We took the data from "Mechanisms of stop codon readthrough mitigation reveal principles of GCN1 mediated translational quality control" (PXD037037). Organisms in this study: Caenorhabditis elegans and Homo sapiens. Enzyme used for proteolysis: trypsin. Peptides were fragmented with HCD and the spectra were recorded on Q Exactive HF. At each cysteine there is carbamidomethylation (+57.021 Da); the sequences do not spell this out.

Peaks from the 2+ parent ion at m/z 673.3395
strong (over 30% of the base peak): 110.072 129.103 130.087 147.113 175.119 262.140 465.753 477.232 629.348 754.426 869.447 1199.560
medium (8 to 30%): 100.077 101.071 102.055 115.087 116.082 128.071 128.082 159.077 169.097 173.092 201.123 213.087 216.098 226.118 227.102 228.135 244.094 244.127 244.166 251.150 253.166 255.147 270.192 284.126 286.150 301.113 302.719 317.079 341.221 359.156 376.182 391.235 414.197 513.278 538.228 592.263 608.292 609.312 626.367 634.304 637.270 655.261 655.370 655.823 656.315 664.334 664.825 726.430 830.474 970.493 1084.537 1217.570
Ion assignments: 147.113 [y1 +K] | 262.140 [y2 +D] | 376.182 [y3 +N] | 477.232 [y4 +T] | 592.263 [y5 +D] | 270.192 [b2 +LR] | 513.278 [b4 +NE] | 626.367 [b5 +L] | 754.426 [b6 +Q] | 869.447 [b7 +D] | 970.493 [b8 +T] | 1084.537 [b9 +N] | 1199.560 [b10 +D] | 129.103 [y1-18] | 130.087 [y1-17] | 244.127 [y2-18] | 359.156 [y3-17] | 608.292 [y10-17^2+] | 253.166 [b2-17] | 726.430 [a6] | 664.334 [precursor-18^2+] | 664.825 [precursor-17^2+] | 216.098 [internal-TN] | 244.094 [internal-NE] | 101.071 [imm. Q] | 102.055 [imm. E]
ID: LRNELQDTNDK [99%]
PTMs: none | Elemental formula: C54H92N18O22 | Mass error: +0.8 ppm | Explained intensity: 55% | Bonds covered: 8 of 10 | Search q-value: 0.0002 | Protein match: Rootletin-like coiled-coil domain-containing protein (lfi-1, A0A5E4LWV7) | Protein positions: 1495-1505 | Organism: Caenorhabditis elegans | Precursor neutral mass: 1344.664 Da | Residues the ladder does not order: L1-R2, N3-E4